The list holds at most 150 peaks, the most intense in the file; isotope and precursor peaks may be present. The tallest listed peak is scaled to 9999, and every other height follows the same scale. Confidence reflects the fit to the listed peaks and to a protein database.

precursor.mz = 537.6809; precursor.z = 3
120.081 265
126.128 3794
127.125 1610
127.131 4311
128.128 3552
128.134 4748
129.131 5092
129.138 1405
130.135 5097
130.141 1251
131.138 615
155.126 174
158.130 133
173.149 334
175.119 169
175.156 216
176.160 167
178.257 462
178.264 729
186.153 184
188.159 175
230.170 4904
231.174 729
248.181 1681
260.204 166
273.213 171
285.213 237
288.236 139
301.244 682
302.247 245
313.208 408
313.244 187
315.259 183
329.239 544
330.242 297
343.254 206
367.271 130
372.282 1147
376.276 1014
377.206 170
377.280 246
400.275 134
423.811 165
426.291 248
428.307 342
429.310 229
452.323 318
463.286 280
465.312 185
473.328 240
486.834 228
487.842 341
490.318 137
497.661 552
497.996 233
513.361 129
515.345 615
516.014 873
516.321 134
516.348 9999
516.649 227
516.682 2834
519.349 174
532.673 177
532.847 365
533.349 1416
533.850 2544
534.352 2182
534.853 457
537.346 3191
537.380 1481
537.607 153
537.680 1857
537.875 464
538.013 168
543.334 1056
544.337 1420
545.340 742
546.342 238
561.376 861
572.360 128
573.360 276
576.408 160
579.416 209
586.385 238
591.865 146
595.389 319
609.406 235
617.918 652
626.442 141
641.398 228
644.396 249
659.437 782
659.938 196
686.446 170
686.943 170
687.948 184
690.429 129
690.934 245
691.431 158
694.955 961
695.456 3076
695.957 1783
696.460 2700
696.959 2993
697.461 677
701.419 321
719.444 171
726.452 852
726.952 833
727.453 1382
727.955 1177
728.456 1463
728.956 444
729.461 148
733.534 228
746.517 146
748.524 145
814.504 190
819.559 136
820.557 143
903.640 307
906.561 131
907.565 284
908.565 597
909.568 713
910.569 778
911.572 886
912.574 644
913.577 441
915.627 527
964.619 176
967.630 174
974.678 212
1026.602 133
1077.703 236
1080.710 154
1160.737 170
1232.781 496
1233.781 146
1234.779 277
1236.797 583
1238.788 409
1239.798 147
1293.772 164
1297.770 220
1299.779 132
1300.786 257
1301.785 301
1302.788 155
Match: (tmt)-M(ox)IFAGIK(tmt)K(tmt) (90%)
PTMs: a TMT 6/10/11-plex tag on the N-terminus, oxidation on M1, a TMT 6/10/11-plex tag on K7 and a TMT 6/10/11-plex tag on K8 | Formula: C67[13C]12H134N13[15N]3O16S | Error: +0.7 ppm | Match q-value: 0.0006 | Measured neutral mass: 1610.021 Da | Residues the ladder does not order: none
Matched peaks:
- y1, 376.276
- y2, 733.534
- y2²⁺, 367.271
- y3²⁺, 423.811
- y4, 903.640
- y4²⁺, 452.323
- y5, 974.678
- y5²⁺, 487.842
- y6²⁺, 561.376
- y7²⁺, 617.918
- b1, 377.206
- y7-NH3²⁺, 609.406
- b2-CH4SO, 426.291
- b3-CH4SO, 573.360
- b4-CH4SO, 644.396
- b5-CH4SO, 701.419
- b6-CH4SO, 814.504
- p-CH4SO³⁺, 516.348
- p³⁺, 537.680
- imm(F), 120.081
- whole tag, 230.170
- tag reporter, 126.128
- tag reporter, 127.125
- tag reporter, 127.131
- tag reporter, 128.128
- tag reporter, 128.134
- tag reporter, 129.131
- tag reporter, 129.138
- tag reporter, 130.135
- tag reporter, 130.141
- tag reporter, 131.138
- whole tag 13C, 231.174
- y1 13C, 377.280
- p-CH4SO³⁺ 13C, 516.682
- p³⁺ 13C, 538.013

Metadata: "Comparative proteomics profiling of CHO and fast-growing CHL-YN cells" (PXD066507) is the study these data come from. organism=Cricetulus griseus. Sample conditions: tmt channels: CHO-K1-IgG cells, CHL-YN-IgG cells, lung tissue (triplicates); fraction: 23. Proteolysis: trypsin. Instrument: Orbitrap Fusion Lumos, HCD.